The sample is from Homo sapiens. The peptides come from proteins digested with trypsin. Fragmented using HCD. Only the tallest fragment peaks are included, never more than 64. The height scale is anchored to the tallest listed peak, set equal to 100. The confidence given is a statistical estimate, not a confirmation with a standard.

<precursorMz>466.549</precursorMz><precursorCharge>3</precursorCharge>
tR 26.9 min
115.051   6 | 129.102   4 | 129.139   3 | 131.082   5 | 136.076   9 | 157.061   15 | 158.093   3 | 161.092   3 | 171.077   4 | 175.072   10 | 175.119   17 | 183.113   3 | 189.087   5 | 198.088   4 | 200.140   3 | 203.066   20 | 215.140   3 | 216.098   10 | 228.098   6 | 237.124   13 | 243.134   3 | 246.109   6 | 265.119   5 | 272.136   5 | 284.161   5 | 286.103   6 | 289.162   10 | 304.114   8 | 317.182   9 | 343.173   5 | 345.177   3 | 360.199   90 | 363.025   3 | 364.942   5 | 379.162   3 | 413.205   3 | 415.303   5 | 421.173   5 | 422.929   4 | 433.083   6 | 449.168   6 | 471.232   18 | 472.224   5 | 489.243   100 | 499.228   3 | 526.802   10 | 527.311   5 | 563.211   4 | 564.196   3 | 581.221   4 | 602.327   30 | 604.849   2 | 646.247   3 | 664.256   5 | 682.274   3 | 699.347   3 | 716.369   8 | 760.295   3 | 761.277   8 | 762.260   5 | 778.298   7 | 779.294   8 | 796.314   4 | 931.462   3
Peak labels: 175.12 = y1, 289.16 = y2, 360.20 = y3, 489.24 = y4, 602.33 = y5, 716.37 = y6, 931.46 = y8, 203.07 = b2, 304.11 = b3, 581.22 = b5, 682.27 = b6, 796.31 = b7, 158.09 = y1-NH3, 272.14 = y2-NH3, 343.17 = y3-NH3, 471.23 = y4-H2O, 699.35 = y6-NH3, 286.10 = b3-H2O, 449.17 = b4-H2O, 563.21 = b5-H2O, 564.20 = b5-NH3, 664.26 = b6-H2O, 778.30 = b7-H2O, 175.07 = a2, 198.09 = int(NT-H2O), 215.14 = int(IE-CO), 216.10 = int(NT), 237.12 = int(TY-CO), 243.13 = int(IE), 265.12 = int(TY), 379.16 = int(TYN), 136.08 = Imm-Y
Leading candidate: SDTYNTNIEANR
How sure: 0.99
PTMs: none | Molecular formula: C56H88N18O24 | Source protein: Beta,beta-carotene 15,15'-dioxygenase (BCO1, Q9HAY6) | Species: Homo sapiens | Residues the ladder does not order: S1-D2